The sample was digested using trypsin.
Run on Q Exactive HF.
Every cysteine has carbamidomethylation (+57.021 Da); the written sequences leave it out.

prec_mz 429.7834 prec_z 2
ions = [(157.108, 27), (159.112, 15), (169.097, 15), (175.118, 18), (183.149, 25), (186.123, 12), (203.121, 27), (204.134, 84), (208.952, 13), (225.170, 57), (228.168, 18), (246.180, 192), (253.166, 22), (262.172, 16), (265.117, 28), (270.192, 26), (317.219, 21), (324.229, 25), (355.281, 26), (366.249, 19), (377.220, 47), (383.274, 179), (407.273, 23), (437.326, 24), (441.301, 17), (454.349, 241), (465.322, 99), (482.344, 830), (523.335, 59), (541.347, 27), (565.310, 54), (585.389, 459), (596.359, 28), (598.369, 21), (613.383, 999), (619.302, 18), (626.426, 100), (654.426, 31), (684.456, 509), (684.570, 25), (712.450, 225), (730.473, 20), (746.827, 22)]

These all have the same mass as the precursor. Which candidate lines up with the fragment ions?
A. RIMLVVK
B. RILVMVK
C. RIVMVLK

Final answer: B, RILVMVK. Per candidate, the matched b and y ions number 4 for A, 7 for B and 2 for C.

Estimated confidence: 95%
Matched peaks: y(2)-H2O = 228.168 | y(2) = 246.180 | b(2)-NH3 = 253.166 | b(2) = 270.192 | a(3) = 355.281 | b(3)-NH3 = 366.249 | y(3) = 377.220 | b(3) = 383.274 | a(4) = 454.349 | b(4)-NH3 = 465.322 | b(4) = 482.344 | a(5) = 585.389 | b(5)-NH3 = 596.359 | b(5) = 613.383 | a(6) = 684.456 | b(6) = 712.450